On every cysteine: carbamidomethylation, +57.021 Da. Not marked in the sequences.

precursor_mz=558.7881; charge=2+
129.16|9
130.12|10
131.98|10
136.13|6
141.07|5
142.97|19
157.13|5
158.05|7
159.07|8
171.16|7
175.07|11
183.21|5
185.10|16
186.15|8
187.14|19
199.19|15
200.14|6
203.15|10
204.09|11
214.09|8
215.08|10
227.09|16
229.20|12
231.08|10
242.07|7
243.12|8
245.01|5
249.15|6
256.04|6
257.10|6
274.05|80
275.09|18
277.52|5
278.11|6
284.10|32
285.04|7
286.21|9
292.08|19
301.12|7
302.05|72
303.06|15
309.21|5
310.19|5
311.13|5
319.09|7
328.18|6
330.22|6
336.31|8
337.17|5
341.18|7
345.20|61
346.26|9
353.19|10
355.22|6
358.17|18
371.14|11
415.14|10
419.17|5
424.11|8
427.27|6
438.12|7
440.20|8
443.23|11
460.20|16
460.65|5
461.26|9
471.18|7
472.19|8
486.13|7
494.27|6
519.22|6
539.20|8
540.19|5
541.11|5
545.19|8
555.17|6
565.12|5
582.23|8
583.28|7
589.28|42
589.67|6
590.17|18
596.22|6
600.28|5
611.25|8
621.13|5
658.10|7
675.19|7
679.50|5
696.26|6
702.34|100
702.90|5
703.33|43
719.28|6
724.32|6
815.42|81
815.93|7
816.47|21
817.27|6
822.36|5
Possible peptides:
- DWLLEDIGR (confidence 0.99)
Modified residues: none
Precursor mass error: +0.5 ppm
Share of listed intensity explained: 43%
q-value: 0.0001
From protein: Probable nicotinate-nucleotide pyrophosphorylase [carboxylating] (Tery_4352, Q10WN0)
Protein positions: 17-25
Organism: Trichodesmium erythraeum
Order taken from the database: D1-W2, I7-G8
Marked peaks:
  175.07 y1 +R
  345.20 y3 +IG
  460.20 y4 +D
  589.28 y5 +E
  702.34 y6 +L
  815.42 y7 +L
  302.05 b2 +DW
  415.14 b3 +L
  158.05 y1-NH3
  214.09 y2-H2O
  215.08 y2-NH3
  328.18 y3-NH3
  443.23 y4-NH3
  284.10 b2-H2O
  274.05 a2
  159.07 immonium W

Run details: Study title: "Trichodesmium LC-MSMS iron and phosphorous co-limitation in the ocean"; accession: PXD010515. The material is from Trichodesmium erythraeum IMS101. The sample: strain: IMS101. The peptides come from proteins digested with trypsin. Data acquired on Orbitrap Fusion. Fragment m/z values are accurate only to about 0.5.